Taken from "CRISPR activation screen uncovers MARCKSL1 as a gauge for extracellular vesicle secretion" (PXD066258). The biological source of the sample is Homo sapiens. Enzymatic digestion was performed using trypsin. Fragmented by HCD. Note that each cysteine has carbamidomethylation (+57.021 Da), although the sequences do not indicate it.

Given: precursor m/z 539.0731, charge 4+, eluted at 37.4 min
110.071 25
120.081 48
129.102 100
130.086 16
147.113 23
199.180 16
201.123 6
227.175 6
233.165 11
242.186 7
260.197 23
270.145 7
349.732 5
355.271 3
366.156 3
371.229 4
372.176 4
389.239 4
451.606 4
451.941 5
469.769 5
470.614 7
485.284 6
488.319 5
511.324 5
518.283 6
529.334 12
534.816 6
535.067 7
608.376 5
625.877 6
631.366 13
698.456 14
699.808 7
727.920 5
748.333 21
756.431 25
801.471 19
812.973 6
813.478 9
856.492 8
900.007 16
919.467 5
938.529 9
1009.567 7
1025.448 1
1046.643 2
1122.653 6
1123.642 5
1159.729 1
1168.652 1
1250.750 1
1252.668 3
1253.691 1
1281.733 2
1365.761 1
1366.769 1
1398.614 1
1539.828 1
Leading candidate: KLLSSLGGFKLAHGLLEELK
Probability correct: 0.99
Molecular formula: C100H169N25O27
Bonds covered: 17 of 19
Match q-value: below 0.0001
Protein: Stalled ribosome sensor GCN1 (GCN1, Q92616)
Residues: 590-609
Species: Homo sapiens
Neutral mass: 2152.263 Da
Stretches of unproven order: K1-L2, G8-F9
Peak labels:
| m/z | ion |
|---|---|
| 110.071 | immonium H |
| 120.081 | immonium F |
| 129.102 | y1-H2O |
| 130.086 | y1-NH3 |
| 147.113 | y1 |
| 199.180 | int(LL-CO) |
| 201.123 | int(LS) |
| 227.175 | int(LL) |
| 242.186 | b2 |
| 260.197 | y2 |
| 355.271 | b3 |
| 371.229 | y3-H2O |
| 372.176 | int(LEE) |
| 389.239 | y3 |
| 451.606 | b13+++ |
| 451.941 | b13+++ isotope |
| 469.769 | y8++ |
| 470.614 | b14+++ |
| 511.324 | b5-H2O |
| 518.283 | y4 |
| 529.334 | b5 |
| 534.816 | precursor-NH3++++ |
| 535.067 | precursor-NH3++++ isotope |
| 608.376 | b12++ |
| 625.877 | y11++ |
| 631.366 | y5 |
| 727.920 | y13++ |
| 756.431 | y14++ |
| 801.471 | y7 |
| 812.973 | y15++ |
| 813.478 | y15++ isotope |
| 856.492 | y16++ |
| 900.007 | y17++ |
| 938.529 | y8 |
| 1009.567 | y9 |
| 1122.653 | y10 |
| 1250.750 | y11 |